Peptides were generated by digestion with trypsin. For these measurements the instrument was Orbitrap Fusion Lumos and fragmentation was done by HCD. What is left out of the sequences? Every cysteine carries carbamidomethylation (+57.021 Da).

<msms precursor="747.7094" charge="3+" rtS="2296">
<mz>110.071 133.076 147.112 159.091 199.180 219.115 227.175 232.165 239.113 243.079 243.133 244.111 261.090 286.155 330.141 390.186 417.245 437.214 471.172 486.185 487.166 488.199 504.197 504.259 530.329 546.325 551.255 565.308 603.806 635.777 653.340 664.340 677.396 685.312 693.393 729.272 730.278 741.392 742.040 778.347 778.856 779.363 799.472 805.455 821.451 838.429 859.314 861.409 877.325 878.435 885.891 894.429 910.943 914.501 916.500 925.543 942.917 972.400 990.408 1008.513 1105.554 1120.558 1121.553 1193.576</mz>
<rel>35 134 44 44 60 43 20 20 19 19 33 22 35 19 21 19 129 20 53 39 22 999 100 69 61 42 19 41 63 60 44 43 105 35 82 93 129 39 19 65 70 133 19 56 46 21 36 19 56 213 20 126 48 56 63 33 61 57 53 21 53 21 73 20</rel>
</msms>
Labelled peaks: nothing assigned
Top hit: no confident match